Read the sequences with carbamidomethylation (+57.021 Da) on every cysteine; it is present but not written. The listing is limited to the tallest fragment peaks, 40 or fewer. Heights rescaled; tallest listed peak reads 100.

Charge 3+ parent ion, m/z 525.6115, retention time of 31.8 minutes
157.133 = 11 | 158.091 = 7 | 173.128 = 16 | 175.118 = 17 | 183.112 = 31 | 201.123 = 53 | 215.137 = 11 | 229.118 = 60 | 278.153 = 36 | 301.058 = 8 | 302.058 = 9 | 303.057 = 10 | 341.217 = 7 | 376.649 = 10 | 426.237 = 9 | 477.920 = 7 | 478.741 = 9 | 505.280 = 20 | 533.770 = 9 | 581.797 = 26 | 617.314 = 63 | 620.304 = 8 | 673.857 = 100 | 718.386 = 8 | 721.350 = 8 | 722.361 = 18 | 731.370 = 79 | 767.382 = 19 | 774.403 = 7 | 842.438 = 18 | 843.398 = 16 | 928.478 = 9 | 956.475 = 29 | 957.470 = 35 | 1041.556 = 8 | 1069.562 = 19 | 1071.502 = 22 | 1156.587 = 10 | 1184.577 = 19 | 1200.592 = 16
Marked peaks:
201.123 → a2+
215.137 → int LT
229.118 → b2+
278.153 → y2+
505.280 → y4+
581.797 → y10++
617.314 → y11++
620.304 → y5+
673.857 → y12++
721.350 → y6+
722.361 → y13-H2O++
731.370 → y13++
Rank 1: LDLAGRDLTDNLMK
Reliability: confident, 99%
Formula: C66H115N19O23S
Calculated monoisotopic mass: 1573.8134 Da
Precursor mass error: -0.5 ppm
Backbone bonds with an ion: 8 of 13
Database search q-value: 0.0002
Measured neutral mass: 1573.813 Da
Residues the ladder does not order: G5-L8, N11-L12, M13-K14

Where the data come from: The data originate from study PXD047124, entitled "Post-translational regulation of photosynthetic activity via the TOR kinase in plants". Species sampled: Nicotiana benthamiana. Conditions of this sample: material: leaf. Proteolysis: trypsin. How were the spectra acquired? On Q Exactive, using HCD.